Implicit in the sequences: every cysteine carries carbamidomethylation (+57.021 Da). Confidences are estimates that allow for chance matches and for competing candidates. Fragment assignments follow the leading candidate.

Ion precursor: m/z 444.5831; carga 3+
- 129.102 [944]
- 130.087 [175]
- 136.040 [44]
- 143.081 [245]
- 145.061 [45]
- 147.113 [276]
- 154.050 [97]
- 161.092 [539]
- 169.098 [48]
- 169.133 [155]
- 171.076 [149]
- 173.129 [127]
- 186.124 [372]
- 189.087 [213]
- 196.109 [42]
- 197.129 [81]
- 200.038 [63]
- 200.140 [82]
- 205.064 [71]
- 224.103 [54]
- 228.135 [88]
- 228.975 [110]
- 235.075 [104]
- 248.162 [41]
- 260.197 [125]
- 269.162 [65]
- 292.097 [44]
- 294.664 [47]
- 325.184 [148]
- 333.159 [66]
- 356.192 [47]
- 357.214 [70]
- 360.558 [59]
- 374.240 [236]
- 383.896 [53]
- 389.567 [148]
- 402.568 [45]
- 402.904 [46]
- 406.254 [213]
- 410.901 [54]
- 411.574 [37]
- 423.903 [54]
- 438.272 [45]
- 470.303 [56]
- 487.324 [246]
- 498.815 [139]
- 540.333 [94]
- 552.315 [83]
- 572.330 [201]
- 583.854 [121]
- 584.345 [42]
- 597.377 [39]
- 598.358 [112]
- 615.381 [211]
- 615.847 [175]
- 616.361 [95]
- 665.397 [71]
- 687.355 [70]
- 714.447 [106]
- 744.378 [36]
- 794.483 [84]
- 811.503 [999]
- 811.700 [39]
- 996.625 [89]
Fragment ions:
mz,ion
129.102,y1-18
130.087,y1-17
147.113,y1
161.092,a2
169.133,internal PV-28
171.076,b2-18
186.124,internal GK
189.087,b2
197.129,internal PV
200.140,internal VQ-28
205.064,internal M(ox)G
228.135,internal VQ
235.075,internal SM(ox)
260.197,y2
292.097,internal SM(ox)G
325.184,internal PVQ
333.159,internal M(ox)GK
356.192,internal QIN
357.214,y3-17
374.240,y3
406.254,y7(2+)
410.901,y11(3+)
438.272,internal PVQI
470.303,y8(2+)
487.324,y4
498.815,y9(2+)
540.333,y10-64(2+)
552.315,internal PVQIN
572.330,y10(2+)
598.358,y5-17
615.381,y5
615.847,y11(2+)
665.397,internal PVQINL
714.447,y6
794.483,y7-17
811.503,y7
996.625,y9
Candidate sequences:
  TSM(ox)GKPVQINLK (almost certain)
Modified residues: oxidation on M3 | Intensity explained: 78% | Cleavages seen: 11 of 11 | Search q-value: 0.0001 | Order not fixed by the main ion series: none

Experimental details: Experimental condition: organism: Metallosphaera javensis; material: whole cells; treatment: none (host monoculture). enzyme=trypsin. Run on Orbitrap Exploris 480, fragmented with HCD.